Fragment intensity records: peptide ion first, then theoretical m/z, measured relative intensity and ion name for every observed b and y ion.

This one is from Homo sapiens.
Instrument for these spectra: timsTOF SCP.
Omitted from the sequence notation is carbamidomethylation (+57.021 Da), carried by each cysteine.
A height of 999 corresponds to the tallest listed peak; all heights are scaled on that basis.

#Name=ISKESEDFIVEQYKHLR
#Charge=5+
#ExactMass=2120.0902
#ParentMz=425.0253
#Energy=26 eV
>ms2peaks
> 288.203;233 y2
> 422.743;650 y6^2
> 487.264;999 y7^2
> 545.293;921 b5
> 553.357;349 y4
> 674.336;475 b6
> 716.420;407 y5

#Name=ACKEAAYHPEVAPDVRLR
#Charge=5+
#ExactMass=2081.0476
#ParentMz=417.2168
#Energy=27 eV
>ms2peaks
> 272.190;455 y4^2
> 288.203;305 y2
> 378.230;999 y6^2
> 413.748;544 y7^2
> 444.304;341 y3
> 463.283;144 y8^2
> 466.208;263 b8^2
> 489.213;185 b4
> 527.804;341 y9^2
> 543.373;425 y4
> 560.250;275 b5
> 576.330;544 y10^2
> 631.287;407 b6
> 644.860;263 y11^2
> 726.391;281 y12^2
> 755.452;293 y6

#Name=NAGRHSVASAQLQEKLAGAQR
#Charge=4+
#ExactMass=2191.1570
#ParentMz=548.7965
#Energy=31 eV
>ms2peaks
> 268.638;86 b5^2
> 303.178;106 y2
> 312.154;461 b6^2
> 361.688;106 b7^2
> 372.230;437 y7^2
> 374.215;418 y3
> 397.207;562 b8^2
> 399.210;298 b4
> 431.236;322 y4
> 440.723;428 b9^2
> 476.241;509 b10^2
> 500.780;634 y9^2
> 502.273;994 y5
> 536.269;216 b5
> 540.271;307 b11^2
> 557.322;490 y10^2
> 596.813;125 b12^2
> 615.357;999 y6
> 621.352;836 y11^2
> 623.301;303 b6
> 656.870;447 y12^2
> 700.386;331 y13^2
> 722.369;159 b7
> 735.905;384 y14^2
> 743.452;283 y7
> 785.439;389 y15^2
> 793.406;240 b8
> 872.495;466 y8
> 880.438;192 b9
> 951.476;115 b10
> 1000.553;403 y9
> 1079.534;207 b11
> 1113.637;53 y10

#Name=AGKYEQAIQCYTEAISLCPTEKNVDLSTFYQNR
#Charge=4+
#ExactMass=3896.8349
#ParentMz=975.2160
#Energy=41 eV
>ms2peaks
> 417.220;511 y3
> 420.224;434 b4
> 431.227;674 b8^2
> 458.220;596 y7^2
> 495.256;689 b9^2
> 514.762;999 y8^2
> 549.267;364 b5
> 575.271;666 b10^2
> 580.284;805 y4
> 656.803;581 b11^2
> 677.325;767 b6
> 678.831;93 y11^2
> 707.327;511 b12^2
> 727.352;441 y5
> 742.878;372 y12^2
> 748.362;612 b7
> 771.848;426 b13^2
> 807.367;426 b14^2
> 807.400;85 y13^2
> 828.400;372 y6
> 861.446;178 b8
> 863.909;496 b15^2
> 906.450;751 y15^2
> 907.425;480 b16^2
> 915.432;349 y7
> 986.465;263 y16^2
> 989.505;217 b9
> 1028.516;178 y8
> 1043.982;395 b18^2
> 1086.523;70 y18^2
> 1143.065;403 y19^2
> 1143.543;333 y9
> 1375.161;70 y23^2

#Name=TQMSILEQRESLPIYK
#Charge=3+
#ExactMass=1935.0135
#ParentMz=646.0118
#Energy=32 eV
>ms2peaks
> 230.114;611 b2
> 310.176;619 y2
> 425.239;708 y7^2
> 448.186;589 b4
> 503.290;544 y8^2
> 520.313;164 y4
> 544.282;485 b9^2
> 567.319;462 y9^2
> 631.841;328 y10^2
> 688.383;663 y11^2
> 744.925;418 y12^2
> 757.388;529 b13^2
> 788.441;410 y13^2
> 803.397;462 b7
> 853.961;999 y14^2
> 1005.573;350 y8

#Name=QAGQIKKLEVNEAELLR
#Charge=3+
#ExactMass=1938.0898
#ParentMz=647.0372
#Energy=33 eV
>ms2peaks
> 200.103;371 b2
> 257.124;413 b3
> 288.203;405 y2
> 385.183;413 b4
> 401.287;520 y3
> 498.267;388 b5
> 498.795;726 b9^2
> 530.330;999 y4
> 548.330;289 b10^2
> 593.327;429 y10^2
> 601.367;636 y5
> 605.351;305 b11^2
> 626.362;396 b6
> 657.375;553 y11^2
> 705.391;347 b13^2
> 721.422;553 y12^2
> 730.409;413 y6
> 754.457;371 b7
> 769.912;702 b14^2
> 777.964;495 y13^2
> 826.454;396 b15^2
> 844.452;611 y7
> 870.504;586 y15^2
> 906.023;281 y16^2
> 943.521;289 y8
> 1072.563;603 y9
> 1095.652;330 b10
> 1185.647;297 y10

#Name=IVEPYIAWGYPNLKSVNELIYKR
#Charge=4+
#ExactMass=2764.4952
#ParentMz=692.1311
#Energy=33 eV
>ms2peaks
> 213.160;848 b2
> 303.214;222 y2
> 342.202;484 b3
> 346.726;696 y5^2
> 439.255;636 b4
> 466.277;535 y3
> 468.269;414 y7^2
> 517.803;696 y8^2
> 579.361;979 y4
> 602.318;424 b5
> 625.367;464 y10^2
> 681.909;747 y11^2
> 692.445;91 y5
> 738.930;636 y12^2
> 786.440;919 b7
> 787.457;848 y13^2
> 821.488;272 y6
> 868.988;676 y14^2
> 897.499;999 y15^2
> 990.539;596 y16^2
> 1026.057;726 y17^2
> 1029.540;555 b9
> 1150.620;91 b20^2
> 1249.726;424 y10

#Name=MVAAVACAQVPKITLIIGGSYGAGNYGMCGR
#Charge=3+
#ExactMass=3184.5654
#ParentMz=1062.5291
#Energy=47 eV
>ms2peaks
> 231.116;410 b2
> 302.153;999 b3
> 373.190;831 b4
> 392.171;442 y3
> 472.259;558 b5
> 493.203;210 y9^2
> 523.212;431 y4
> 543.296;589 b6
> 580.233;631 y5
> 613.823;473 b12^2
> 703.327;284 b7
> 743.296;558 y6
> 760.324;242 y15^2
> 774.364;641 b8
> 833.973;410 b16^2
> 857.339;252 y7
> 902.422;904 b9
> 914.361;599 y8
> 985.398;294 y9
> 991.052;410 b20^2
> 1001.491;252 b10
> 1042.419;105 y10
> 1098.543;347 b11
> 1205.483;631 y11
> 1357.664;431 y26^2

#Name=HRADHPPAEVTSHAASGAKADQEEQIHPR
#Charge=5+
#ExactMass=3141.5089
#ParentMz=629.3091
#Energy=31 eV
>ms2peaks
> 240.619;500 b4^2
> 272.172;637 y2
> 357.675;801 b6^2
> 409.231;362 y3
> 441.720;732 b8^2
> 480.231;586 b4
> 506.241;482 b9^2
> 522.315;241 y4
> 555.776;689 b10^2
> 606.299;603 b11^2
> 611.794;396 y10^2
> 617.290;689 b5
> 649.815;999 b12^2
> 650.373;517 y5
> 779.416;431 y6
> 854.424;164 y16^2
> 966.470;258 y18^2
> 1016.993;327 y19^2

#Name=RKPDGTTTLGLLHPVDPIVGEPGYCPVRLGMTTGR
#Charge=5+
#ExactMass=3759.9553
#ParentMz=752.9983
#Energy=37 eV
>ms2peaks
> 285.203;297 b2
> 328.180;543 b6^2
> 378.704;630 b7^2
> 429.227;413 b8^2
> 434.236;253 y4
> 446.245;174 y8^2
> 485.769;348 b9^2
> 497.283;521 b4
> 514.280;601 b10^2
> 544.306;558 y10^2
> 554.305;290 b5
> 570.822;405 b11^2
> 622.298;753 y6
> 624.321;376 y11^2
> 655.352;174 b6
> 695.894;558 b13^2
> 705.853;434 y12^2
> 734.363;514 y13^2
> 735.382;261 y7
> 756.400;376 b7
> 782.890;818 y14^2
> 793.954;72 b15^2
> 847.411;565 y15^2
> 851.468;463 b16^2
> 857.448;333 b8
> 875.922;999 y16^2
> 899.994;282 b17^2
> 925.456;652 y17^2
> 956.536;586 b18^2
> 1027.553;159 b10
> 1030.524;290 y19^2
> 1087.604;369 y10
> 1186.099;311 y22^2
> 1253.721;413 b12